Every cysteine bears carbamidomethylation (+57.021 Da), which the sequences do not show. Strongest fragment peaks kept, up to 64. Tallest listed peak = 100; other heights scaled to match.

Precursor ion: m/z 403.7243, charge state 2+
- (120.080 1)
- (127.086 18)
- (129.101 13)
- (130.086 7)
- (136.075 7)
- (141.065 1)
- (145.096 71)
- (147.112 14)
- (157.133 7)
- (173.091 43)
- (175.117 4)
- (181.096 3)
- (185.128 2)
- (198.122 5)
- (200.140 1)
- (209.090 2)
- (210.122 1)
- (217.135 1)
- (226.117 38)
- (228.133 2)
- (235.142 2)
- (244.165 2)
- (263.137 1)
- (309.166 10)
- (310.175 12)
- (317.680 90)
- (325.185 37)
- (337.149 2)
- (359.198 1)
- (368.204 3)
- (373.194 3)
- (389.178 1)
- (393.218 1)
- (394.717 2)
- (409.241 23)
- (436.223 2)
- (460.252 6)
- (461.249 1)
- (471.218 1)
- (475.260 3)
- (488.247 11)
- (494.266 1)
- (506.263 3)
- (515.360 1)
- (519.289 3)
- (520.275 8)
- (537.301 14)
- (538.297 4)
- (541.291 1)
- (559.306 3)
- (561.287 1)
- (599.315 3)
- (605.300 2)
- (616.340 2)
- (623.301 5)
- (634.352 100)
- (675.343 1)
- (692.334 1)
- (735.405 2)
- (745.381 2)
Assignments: 147.11 is y1 | 310.18 is y2 | 409.24 is y3 | 537.30 is y4 | 634.35 is y5 | 317.68 is y5++ | 735.41 is y6 | 368.20 is y6++ | 173.09 is b2 | 129.10 is y1-H2O | 130.09 is y1-NH3 | 519.29 is y4-H2O | 520.28 is y4-NH3 | 309.17 is y5-NH3++ | 359.20 is y6-H2O++ | 145.10 is a2 | 394.72 is prec-H2O++ | 198.12 is int. PQ-CO | 200.14 is int. QV-CO | 226.12 is int. PQ | 228.13 is int. QV | 235.14 is int. VY-CO | 263.14 is int. VY | 325.19 is int. PQV | 488.25 is int. PQVY | 136.08 is Y immonium
Suggested sequence: ATPQVYK
Estimated confidence: very strong, 99%
Runners-up: none close
Mods: none; Chemical formula: C37H59N9O11; Precursor mass error: +0.8 ppm; Bonds covered: 6 of 6; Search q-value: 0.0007; Precursor neutral mass: 805.434 Da; Order not fixed by the main ion series: none

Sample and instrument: The sample was prepared from Caenorhabditis elegans. The sample: material: embryos; treatment: heat stress (26 °C); extract: GFP-Trap immunoprecipitation. For digestion, trypsin was used. Mass spectrometer Orbitrap Exploris 480, fragmentation HCD.